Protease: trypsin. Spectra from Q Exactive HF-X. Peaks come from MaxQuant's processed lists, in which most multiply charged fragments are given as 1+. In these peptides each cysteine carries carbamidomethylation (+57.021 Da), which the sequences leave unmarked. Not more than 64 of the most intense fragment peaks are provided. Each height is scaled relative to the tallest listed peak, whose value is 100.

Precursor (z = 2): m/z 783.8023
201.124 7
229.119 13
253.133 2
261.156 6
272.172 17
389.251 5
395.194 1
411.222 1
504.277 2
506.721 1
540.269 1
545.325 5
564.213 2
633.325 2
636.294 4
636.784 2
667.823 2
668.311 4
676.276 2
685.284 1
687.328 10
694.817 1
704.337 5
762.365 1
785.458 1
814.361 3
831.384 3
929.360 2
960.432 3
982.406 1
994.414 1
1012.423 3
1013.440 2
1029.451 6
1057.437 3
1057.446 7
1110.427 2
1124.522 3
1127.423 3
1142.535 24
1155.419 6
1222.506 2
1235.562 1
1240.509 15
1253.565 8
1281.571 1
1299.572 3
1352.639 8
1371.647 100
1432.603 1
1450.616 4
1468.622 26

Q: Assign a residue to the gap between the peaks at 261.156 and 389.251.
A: Peak-to-peak difference 128.095; matches lysine (K), residue mass 128.095.

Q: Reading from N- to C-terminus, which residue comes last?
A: K, lysine.

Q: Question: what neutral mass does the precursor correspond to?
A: M = (m/z − 1.00728) × 2 = 1565.590 Da.

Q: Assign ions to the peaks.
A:
- 201.124: a2
- 229.119: b2
- 261.156: y3
- 389.251: y4
- 411.222: b4-H3PO4
- 504.277: y5
- 540.269: b5-H3PO4
- 564.213: y10-H3PO4++
- 633.325: y6
- 685.284: y12-H3PO4++
- 762.365: y7
- 831.384: y8-H3PO4
- 929.360: y8
- 960.432: y9-H3PO4
- 1127.423: y10-H3PO4
- 1240.509: y11-H3PO4

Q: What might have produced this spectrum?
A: VELS(ph)ES(ph)EEDKGGK
Match confidence: secure, 99%

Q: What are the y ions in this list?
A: y3, y4, y5, y6, y7 and y8.

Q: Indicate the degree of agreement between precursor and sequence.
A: We calculate m/z 783.8022, so the error is +0.1 ppm.